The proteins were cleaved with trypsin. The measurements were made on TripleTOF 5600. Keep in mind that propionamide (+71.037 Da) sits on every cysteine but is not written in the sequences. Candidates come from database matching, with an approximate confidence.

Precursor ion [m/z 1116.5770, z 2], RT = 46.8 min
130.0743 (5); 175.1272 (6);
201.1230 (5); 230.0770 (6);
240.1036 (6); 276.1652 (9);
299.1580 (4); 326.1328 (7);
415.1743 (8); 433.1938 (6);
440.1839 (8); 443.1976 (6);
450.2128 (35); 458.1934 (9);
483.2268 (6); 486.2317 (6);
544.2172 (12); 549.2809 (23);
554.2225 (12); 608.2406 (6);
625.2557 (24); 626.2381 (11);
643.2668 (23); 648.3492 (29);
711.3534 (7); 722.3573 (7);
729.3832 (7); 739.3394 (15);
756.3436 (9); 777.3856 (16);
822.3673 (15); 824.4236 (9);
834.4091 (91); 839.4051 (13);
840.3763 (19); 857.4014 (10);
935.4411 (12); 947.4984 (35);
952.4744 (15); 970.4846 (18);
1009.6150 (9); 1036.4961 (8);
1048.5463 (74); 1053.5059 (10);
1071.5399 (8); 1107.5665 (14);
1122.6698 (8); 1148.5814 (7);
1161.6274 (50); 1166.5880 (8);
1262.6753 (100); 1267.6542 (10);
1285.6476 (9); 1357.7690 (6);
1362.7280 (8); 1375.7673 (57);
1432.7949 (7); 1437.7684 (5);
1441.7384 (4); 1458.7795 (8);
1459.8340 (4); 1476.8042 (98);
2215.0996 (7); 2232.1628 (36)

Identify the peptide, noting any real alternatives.
* EVNDNALTLTLTIGEVVCTR [99%]

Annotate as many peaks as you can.
201.1230 a2, 230.0770 int(ND), 276.1652 y2, 326.1328 b3-NH3, 440.1839 b4-H2O, 450.2128 y3, 458.1934 b4, 549.2809 y4, 554.2225 b5-H2O, 625.2557 b6-H2O, 626.2381 b6-NH3, 643.2668 b6, 648.3492 y5, 756.3436 b7, 777.3856 y6, 834.4091 y7, 840.3763 b8-NH3, 857.4014 b8, 947.4984 y8, 952.4744 b9-H2O, 970.4846 b9, 1048.5463 y9, 1053.5059 b10-H2O, 1071.5399 b10, 1107.5665 p-H2O^2, 1161.6274 y10, 1166.5880 b11-H2O, 1262.6753 y11, 1267.6542 b12-H2O, 1285.6476 b12, 1357.7690 y12-H2O, 1375.7673 y12, 1437.7684 b14-H2O, 1458.7795 y13-H2O, 1476.8042 y13, 2232.1628 p

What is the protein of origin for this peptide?
Cellular retinoic acid-binding protein 1 (A0A8C4EBW9), residues 166 to 185.